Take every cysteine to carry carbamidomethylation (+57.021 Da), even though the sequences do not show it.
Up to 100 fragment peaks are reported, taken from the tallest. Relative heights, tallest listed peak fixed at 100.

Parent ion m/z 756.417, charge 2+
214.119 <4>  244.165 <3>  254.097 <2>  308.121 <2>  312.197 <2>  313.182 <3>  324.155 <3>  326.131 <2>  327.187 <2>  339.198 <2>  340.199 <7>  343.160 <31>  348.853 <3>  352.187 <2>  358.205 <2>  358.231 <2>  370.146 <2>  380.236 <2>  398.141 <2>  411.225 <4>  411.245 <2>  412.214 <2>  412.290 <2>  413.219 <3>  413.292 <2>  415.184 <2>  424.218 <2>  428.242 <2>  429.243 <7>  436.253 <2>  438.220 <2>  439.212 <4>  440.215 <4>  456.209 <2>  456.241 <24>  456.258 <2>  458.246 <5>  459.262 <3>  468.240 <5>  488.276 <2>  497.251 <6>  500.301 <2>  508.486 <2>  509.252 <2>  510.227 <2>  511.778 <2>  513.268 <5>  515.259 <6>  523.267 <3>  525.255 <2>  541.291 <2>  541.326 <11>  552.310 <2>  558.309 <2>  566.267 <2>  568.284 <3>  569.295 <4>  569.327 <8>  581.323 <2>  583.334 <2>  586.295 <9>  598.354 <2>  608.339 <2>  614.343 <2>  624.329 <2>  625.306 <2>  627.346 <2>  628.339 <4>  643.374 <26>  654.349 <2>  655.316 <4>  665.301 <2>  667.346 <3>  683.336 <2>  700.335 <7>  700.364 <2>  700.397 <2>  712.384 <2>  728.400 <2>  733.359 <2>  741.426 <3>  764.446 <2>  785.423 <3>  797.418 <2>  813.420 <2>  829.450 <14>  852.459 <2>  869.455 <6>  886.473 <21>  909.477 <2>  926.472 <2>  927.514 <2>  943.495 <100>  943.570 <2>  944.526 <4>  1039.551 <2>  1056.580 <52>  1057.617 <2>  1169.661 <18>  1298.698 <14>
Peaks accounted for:
m/z 214.119: b_2
m/z 244.165: y_2
m/z 326.131: b_3-NH3
m/z 343.160: b_3
m/z 358.205: y_3
m/z 412.214: y_4-NH3
m/z 429.243: y_4
m/z 439.212: b_4-NH3
m/z 456.241: b_4
m/z 569.327: b_5
m/z 608.339: b_6-H2O
m/z 643.374: y_6
m/z 829.450: y_7
m/z 869.455: b_8
m/z 886.473: y_8
m/z 926.472: y_9-NH3
m/z 943.495: y_9
m/z 1039.551: y_10-NH3
m/z 1056.580: y_10
m/z 1169.661: y_11
m/z 1298.698: y_12
Leading candidate: NVELLGGWTLANPK, confident
Theoretical neutral mass: 1510.8144 Da
Backbone bonds with an ion: 10 of 13
Order not shown by the fragments: N1-V2, T9-L10, P13-K14

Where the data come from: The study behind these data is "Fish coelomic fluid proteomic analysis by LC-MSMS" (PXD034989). The peptides result from digestion with trypsin. Acquisition instrument: timsTOF Pro.